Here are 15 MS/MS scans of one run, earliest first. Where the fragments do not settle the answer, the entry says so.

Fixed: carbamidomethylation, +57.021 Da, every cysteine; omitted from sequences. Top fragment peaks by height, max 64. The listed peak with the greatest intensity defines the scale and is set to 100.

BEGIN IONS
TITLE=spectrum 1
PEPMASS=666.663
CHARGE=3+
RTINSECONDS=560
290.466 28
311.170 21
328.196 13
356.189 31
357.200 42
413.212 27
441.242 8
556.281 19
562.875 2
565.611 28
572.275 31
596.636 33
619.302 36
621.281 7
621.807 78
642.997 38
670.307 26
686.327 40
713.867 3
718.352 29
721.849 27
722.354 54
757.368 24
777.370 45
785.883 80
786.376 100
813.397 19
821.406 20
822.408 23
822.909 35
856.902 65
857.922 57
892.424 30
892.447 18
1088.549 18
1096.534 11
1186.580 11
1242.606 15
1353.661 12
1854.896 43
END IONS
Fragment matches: y10 at 1088.549, y12 +GP at 1242.606, y12^2+ at 621.807, y13^2+ +E at 686.327, y14^2+ +A at 721.849, y15^2+ +A at 757.368, y16^2+ +G at 785.883, y17^2+ +A at 821.406, y18^2+ +A at 856.902, y19^2+ +A at 892.424, y20 +A at 1854.896, b5 at 356.189, y13-H2O at 1353.661, y16-NH3^2+ at 777.370, a5 at 328.196, y14^2+ iso1 at 722.354
Suggested sequence: AAAAAAGAAEGPGDAKAQQDKQ as its M+1 isotope [90%]
Intensity explained: 48%; Protein: Mitochondrial ribosomal protein S17 (CHLRE_07g337800v5, A0A2K3DKB4); Location: 199-220; Order not fixed by the main ion series: G11-P12, G13-Q22

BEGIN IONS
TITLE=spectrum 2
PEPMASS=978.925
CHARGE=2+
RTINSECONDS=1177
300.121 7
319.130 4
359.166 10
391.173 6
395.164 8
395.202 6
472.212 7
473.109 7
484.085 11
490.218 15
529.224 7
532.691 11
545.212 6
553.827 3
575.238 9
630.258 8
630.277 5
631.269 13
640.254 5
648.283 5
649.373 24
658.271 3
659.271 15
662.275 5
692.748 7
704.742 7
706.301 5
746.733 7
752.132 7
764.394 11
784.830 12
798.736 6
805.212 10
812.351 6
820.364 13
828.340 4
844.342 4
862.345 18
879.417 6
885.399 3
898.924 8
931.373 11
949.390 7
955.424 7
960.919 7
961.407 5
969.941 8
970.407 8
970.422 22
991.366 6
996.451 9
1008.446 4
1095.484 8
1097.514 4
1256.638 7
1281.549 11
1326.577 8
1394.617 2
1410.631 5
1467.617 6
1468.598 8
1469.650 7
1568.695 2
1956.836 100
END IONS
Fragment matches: y5 at 649.373, y6 +D at 764.394, y7 +D at 879.417, y8 +E at 1008.446, y9 +S at 1095.484, y11 +GE at 1281.549, y13 +GE at 1467.617, y14 +T at 1568.695, y14^2+ at 784.830, y15^2+ +A at 820.364, b5 at 490.218, b9 at 862.345, b10 +S at 949.390, b3-H2O at 300.121, b5-H2O at 472.212, b6-H2O at 529.224, b7-H2O at 658.271, b9-H2O at 844.342, b10-H2O at 931.373, precursor-NH3^2+ at 970.407, precursor at 1956.836
Suggested sequence: STEATGEGESEDDPTYLR [99%]
Intensity explained: 47%; Protein: S5 DRBM domain-containing protein (CHLRE_09g407100v5, A0A2K3DFB5); Location: 64-81; Peptide ends: one end was not made by the enzyme; Order not fixed by the main ion series: S1-E3, G6-E7, G8-E9, P14-R18

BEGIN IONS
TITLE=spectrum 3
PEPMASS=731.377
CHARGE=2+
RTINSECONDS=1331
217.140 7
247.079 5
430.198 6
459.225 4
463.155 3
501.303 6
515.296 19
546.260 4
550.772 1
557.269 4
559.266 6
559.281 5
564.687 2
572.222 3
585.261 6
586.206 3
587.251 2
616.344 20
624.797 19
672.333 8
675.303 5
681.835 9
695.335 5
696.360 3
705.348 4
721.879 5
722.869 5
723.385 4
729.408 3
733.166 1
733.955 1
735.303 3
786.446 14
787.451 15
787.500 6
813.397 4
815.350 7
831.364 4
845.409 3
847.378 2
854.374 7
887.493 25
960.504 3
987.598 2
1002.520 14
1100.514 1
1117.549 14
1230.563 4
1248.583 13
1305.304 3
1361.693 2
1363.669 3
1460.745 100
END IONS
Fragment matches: y4 at 515.296, y5 +T at 616.344, y7 +GL at 786.446, y8 +T at 887.493, y9 +D at 1002.520, y10 +D at 1117.549, y10^2+ at 559.281, y11 +M at 1248.583, y11^2+ at 624.797, y12 +I at 1361.693, b4 at 459.225, b6 +DT at 675.303, b8 +GL at 845.409, y10-NH3 at 1100.514, y10-NH3^2+ at 550.772, y11-H2O at 1230.563, y12-H2O^2+ at 672.333, precursor-H2O^2+ at 721.879, precursor at 1460.745, y7 iso1 at 787.451
Suggested sequence: VIMDDTGLTPKDR as its M+1 isotope [99%]
Intensity explained: 69%; Protein: 2-oxoglutarate dehydrogenase, mitochondrial (CHLRE_12g537200v5, A0A2K3D581); Location: 891-903; Order not fixed by the main ion series: G7-L8, P10-R13

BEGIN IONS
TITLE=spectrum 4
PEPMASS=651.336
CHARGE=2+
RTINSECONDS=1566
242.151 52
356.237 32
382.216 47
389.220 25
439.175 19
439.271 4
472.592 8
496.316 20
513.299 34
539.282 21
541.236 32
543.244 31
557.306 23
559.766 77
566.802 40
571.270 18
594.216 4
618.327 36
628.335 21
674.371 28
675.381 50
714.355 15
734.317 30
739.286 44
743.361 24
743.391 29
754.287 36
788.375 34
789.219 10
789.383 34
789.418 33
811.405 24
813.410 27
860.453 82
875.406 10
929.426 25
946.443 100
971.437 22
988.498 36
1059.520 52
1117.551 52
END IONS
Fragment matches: y5 at 557.306, y6 +A at 628.335, y7 +C at 788.375, y8 +S at 875.406, y9 +A at 946.443, y10 +L at 1059.520, b3 +AAV at 242.151, b6 +LAS at 513.299, y9-NH3 at 929.426, y7 iso1 at 789.383
Suggested sequence: AAVLASCALGDPR as its M+1 isotope [99%]
Intensity explained: 29%; Protein: Prolyl endopeptidase-like (CHLRE_12g485500v5, A0A2K3D1Q8); Location: 935-947; Order not fixed by the main ion series: A1-V3, L9-R13

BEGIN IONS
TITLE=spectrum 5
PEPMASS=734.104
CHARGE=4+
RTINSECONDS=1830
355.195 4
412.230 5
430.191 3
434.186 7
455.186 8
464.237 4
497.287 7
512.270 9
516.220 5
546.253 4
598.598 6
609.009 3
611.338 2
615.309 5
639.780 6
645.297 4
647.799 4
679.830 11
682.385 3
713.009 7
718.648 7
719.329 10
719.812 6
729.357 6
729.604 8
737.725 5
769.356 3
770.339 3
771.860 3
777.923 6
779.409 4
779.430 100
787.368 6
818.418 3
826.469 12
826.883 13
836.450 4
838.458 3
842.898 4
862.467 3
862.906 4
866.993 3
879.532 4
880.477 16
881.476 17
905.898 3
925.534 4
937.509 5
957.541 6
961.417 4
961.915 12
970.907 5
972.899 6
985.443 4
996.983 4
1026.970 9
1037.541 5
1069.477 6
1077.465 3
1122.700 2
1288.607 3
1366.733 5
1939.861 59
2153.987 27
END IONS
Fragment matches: -
Suggested sequence: no confident match

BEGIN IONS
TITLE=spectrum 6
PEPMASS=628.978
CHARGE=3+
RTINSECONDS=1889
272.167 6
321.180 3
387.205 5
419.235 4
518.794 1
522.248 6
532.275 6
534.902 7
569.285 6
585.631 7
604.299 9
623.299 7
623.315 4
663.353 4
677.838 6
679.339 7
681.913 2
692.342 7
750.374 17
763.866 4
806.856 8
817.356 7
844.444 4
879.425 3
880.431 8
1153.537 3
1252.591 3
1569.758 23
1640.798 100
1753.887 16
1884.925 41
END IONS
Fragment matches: y3 +SSK at 321.180, y5 +NP at 532.275, y6 +F at 679.339, y7 +A at 750.374, y8 +E at 879.425, y12^2+ at 692.342, y14 +AN(deam) at 1569.758, y15 +A at 1640.798, y16 +L at 1753.887, b4 at 387.205, precursor-NH3^3+ at 623.299, precursor at 1884.925
Suggested sequence: MLAAN(deam)NKVYEAFNPSSK [75%]; alternatively MLAANN(deam)KVYEAFNPSSK [20%]
Too few site-determining ions to place the modification firmly.
Protein: Uncharacterized protein (CHLRE_17g721300v5, A8J6F2); Location: 95-111

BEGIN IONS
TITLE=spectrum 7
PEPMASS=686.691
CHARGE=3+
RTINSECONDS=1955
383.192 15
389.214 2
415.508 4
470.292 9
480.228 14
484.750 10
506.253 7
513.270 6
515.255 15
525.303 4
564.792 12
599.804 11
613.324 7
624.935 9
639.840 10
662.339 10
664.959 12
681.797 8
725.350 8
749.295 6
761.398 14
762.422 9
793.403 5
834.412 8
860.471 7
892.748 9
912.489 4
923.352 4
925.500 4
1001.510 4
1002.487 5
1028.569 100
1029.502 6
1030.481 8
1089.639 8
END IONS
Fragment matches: y6 at 662.339, y7 +V at 761.398, y8 +V at 860.471, y10 +PA at 1028.569, b5 at 513.270, b7 +PN(deam) at 725.350, b9^2+ +FS at 480.228, b10 +A at 1030.481, b12^2+ +PA at 599.804, a10 at 1002.487
Suggested sequence: VGERAPN(deam)FSAPAVVDGEITK [70%]; alternatively VGERAPNFSAPAVVDGEITK as its M+1 isotope [15%]
A deamidated peptide is hard to tell from a heavier isotope of the unmodified one.
Protein: thioredoxin-dependent peroxiredoxin (CHLRE_17g743897v5, A0A2K3CRX7); Location: 79-98

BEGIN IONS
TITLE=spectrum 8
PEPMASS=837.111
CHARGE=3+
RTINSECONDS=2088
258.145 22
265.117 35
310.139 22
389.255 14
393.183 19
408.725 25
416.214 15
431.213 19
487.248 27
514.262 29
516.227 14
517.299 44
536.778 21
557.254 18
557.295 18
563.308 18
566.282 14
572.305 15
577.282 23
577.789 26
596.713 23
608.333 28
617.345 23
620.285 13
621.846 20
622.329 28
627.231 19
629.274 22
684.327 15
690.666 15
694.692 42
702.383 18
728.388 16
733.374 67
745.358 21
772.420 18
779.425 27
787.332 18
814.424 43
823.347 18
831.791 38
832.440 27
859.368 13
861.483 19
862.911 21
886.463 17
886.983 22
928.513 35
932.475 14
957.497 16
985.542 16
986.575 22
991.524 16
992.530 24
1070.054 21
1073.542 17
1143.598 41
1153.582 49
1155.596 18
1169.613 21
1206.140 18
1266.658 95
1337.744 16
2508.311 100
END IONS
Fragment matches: y5 at 517.299, y7 +SE at 733.374, y8 +K at 861.483, y10 +YE at 1153.582, y10^2+ at 577.282, y11 +I at 1266.658, y21^2+ at 1169.613, b3 +VAS at 258.145, b8 at 814.424, b11 +LTD at 1143.598, b11^2+ at 572.305, y9-NH3^2+ at 487.248, b13-H2O at 1337.744, precursor at 2508.311, y10^2+ iso1 at 577.789
Suggested sequence: VASLGKEELTDVIYEKSEEGIAK as its M+1 isotope [90%]
Intensity explained: 37%; Protein: 1,4-dihydroxy-2-naphthoyl-CoA synthase (CHLRE_02g114250v5, A0A2K3E365); Location: 88-110; Order not fixed by the main ion series: V1-A2, L4-E8, L9-D11, Y14-E15, S17-E18, E19-K23

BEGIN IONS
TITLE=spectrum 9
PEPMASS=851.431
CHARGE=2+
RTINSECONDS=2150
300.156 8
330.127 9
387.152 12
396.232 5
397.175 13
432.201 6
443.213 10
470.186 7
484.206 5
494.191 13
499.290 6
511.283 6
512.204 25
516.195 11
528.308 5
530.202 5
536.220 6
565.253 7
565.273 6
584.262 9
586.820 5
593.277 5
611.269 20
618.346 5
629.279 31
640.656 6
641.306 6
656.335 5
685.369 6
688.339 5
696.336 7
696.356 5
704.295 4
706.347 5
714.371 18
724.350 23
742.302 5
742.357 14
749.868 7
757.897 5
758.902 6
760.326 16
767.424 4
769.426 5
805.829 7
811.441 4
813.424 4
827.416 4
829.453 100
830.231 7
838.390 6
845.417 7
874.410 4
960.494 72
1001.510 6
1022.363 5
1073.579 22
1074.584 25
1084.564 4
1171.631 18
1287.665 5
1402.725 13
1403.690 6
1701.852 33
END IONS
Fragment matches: y5 at 618.346, y7 +PN at 829.453, y8 +M at 960.494, y9 +I at 1073.579, y10^2+ +V at 586.820, y11 +D at 1287.665, y12 +N(deam) at 1402.725, b3 +EGI at 300.156, b5 +N(deam)D at 530.202, b6 +V at 629.279, b7 +I at 742.357, y4-H2O at 499.290, y7-H2O at 811.441, y13-NH3^2+ at 749.868, b4-H2O at 397.175, b5-H2O at 512.204, b6-H2O at 611.269, b7-H2O at 724.350, a7 at 714.371, precursor at 1701.852, int. N(deam)DV at 330.127, int. IN(deam)DV at 443.213, y9 iso1 at 1074.584
Suggested sequence: EGIN(deam)DVIMPNTTQLR [98%]
Intensity explained: 63%; Protein: Uncharacterized protein (CHLRE_06g278224v5, A0A2K3DP67); Location: 149-163; Order not fixed by the main ion series: E1-I3, P9-N10, T11-R15

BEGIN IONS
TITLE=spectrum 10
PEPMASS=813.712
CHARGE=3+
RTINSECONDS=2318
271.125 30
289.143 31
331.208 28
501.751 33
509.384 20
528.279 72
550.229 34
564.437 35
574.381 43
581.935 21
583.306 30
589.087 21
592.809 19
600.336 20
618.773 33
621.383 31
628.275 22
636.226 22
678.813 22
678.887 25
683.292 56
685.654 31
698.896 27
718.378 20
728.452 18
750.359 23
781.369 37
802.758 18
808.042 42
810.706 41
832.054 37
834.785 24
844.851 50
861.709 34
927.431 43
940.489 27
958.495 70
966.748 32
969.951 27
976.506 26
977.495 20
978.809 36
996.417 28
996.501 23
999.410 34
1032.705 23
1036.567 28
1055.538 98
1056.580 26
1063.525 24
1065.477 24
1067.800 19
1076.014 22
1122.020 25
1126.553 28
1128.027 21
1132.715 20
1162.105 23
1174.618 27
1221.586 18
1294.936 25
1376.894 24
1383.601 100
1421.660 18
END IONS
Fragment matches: y3 +GVR at 331.208, y7 at 728.452, y9 +DD at 958.495, y10 +P at 1055.538, y10^2+ at 528.279, b10^2+ at 628.275, b11 +Q at 1383.601, y9-H2O at 940.489, y11-H2O^2+ at 583.306, b2-H2O at 271.125, b11-H2O^2+ at 683.292, b17-NH3^2+ at 996.417
Suggested sequence: CKSPLYEFDDQPDDANIVGVR as its M+1 isotope [25%]; alternatively CKSPLYEFDDQ(deam)PDDANIVGVR [10%]
A deamidated peptide is hard to tell from a heavier isotope of the unmodified one.

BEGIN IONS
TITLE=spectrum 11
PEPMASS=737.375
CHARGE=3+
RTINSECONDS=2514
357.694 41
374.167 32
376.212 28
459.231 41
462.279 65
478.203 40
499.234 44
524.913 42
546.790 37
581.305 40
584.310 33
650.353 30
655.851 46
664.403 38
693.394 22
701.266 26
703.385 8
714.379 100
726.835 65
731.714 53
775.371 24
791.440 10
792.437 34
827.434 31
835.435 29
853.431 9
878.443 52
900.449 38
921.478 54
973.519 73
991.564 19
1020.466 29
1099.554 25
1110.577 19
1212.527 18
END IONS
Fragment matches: y6 at 714.379, y6^2+ at 357.694, y8 +AD at 900.449, y10 +PL at 1110.577, b4 at 459.231, b8 at 827.434, b11 +SAN at 1099.554, y10-H2O^2+ at 546.790, int. TSAN at 374.167, int. PLTSAN at 584.310
Suggested sequence: YTPPGPLTSANPLADPELEAR as its M+1 isotope [75%]; alternatively YTPPGPLTSAN(deam)PLADPELEAR [10%]
A deamidated peptide is hard to tell from a heavier isotope of the unmodified one.
Protein: Large ribosomal subunit protein mL45 (CHLRE_02g117300v5, A8I2I8); Location: 120-140

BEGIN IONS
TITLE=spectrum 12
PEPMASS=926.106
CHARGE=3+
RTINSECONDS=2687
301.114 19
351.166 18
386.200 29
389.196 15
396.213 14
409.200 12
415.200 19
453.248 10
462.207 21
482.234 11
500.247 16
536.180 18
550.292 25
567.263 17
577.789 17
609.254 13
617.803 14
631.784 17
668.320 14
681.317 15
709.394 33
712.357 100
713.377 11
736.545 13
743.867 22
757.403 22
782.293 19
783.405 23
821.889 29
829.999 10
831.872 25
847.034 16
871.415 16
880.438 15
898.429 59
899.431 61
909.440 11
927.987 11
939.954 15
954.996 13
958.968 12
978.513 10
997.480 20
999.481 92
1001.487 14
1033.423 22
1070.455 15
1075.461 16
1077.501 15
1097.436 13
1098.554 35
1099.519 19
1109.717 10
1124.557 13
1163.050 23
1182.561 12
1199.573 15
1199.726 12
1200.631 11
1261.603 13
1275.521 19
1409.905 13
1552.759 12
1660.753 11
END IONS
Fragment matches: y6 at 712.357, y7 +A at 783.405, y8 +D at 898.429, y9 +T at 999.481, y9^2+ at 500.247, y10 +V at 1098.554, y11 +T at 1199.573, b8 at 709.394, b11 +ECT at 1099.519, y11-NH3 at 1182.561, b16-H2O at 1660.753, y8 iso1 at 899.431
Suggested sequence: GLN(deam)GAPVVECTYVESTVTDAPYFASK [70%]

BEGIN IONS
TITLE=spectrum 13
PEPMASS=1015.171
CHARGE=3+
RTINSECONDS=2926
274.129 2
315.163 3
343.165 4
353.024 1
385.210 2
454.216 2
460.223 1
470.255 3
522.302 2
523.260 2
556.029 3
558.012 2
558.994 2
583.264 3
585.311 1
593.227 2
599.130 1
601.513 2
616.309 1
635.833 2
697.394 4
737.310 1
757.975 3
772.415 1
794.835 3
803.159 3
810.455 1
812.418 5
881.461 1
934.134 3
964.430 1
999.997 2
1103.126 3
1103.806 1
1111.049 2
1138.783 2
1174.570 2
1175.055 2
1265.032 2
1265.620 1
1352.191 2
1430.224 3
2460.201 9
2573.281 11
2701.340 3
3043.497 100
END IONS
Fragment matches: y23 at 2573.281, y25 +GA at 2701.340, b4 at 343.165, b8 at 697.394, b9 +D at 812.418, b23 at 2460.201, precursor at 3043.497
Suggested sequence: AN(deam)GVGAILDYAEEEDLLTACKQPAPPATK [40%]

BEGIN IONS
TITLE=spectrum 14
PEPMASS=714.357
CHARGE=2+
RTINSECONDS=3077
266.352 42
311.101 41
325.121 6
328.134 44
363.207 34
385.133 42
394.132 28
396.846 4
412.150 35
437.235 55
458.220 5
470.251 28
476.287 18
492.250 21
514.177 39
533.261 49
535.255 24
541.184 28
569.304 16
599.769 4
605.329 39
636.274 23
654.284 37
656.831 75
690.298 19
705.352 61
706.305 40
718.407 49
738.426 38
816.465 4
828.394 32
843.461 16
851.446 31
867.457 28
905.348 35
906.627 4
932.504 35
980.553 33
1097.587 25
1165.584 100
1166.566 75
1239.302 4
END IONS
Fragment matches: y6 at 738.426, y7 +E at 867.457, y8 +L at 980.553, b7 at 690.298, b11 at 1165.584, precursor-H2O^2+ at 705.352, int. SFK at 363.207, int. SFKL at 476.287, int. ESFK at 492.250
Suggested sequence: GDSSTLESFKLPF [85%]
Intensity explained: 26%; Protein: Uncharacterized protein (CHLRE_06g251400v5, A8HYN3); Location: 403-415; Peptide ends: one end was not made by the enzyme; Order not fixed by the main ion series: G1-T5, S8-L11, P12-F13

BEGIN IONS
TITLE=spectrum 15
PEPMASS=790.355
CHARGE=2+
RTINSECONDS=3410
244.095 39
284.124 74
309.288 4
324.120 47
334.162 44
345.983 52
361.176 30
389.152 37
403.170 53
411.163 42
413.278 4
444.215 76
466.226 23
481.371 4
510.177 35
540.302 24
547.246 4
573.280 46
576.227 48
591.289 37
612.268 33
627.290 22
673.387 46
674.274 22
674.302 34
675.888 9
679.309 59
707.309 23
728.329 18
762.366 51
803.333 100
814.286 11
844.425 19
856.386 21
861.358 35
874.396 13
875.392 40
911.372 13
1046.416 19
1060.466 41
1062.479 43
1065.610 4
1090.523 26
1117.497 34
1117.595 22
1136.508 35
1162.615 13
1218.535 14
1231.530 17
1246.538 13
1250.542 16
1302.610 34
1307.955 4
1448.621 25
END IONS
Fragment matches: y10 at 1136.508, b4 at 444.215, b8 at 874.396, b9 +W at 1060.466, b10 +G at 1117.497, b11 +E at 1246.538, b13 +MA at 1448.621, b8-H2O at 856.386
Suggested sequence: SIQDPEGFWGEMAL [85%]
Intensity explained: 16%; Protein: Acetyl-coenzyme A synthetase (CHLRE_07g353450v5, A8JFR9); Location: 37-50; Peptide ends: one end was not made by the enzyme; Order not fixed by the main ion series: S1-D4, P5-F8, M12-A13

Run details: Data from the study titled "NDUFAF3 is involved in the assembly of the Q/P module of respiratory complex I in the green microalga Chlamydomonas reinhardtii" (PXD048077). The sample comes from Chlamydomonas reinhardtii. Conditions of this sample: material: purified mitochondria; extract: immunoprecipitation eluate. enzyme=trypsin. Mass spectrometer used: Q Exactive.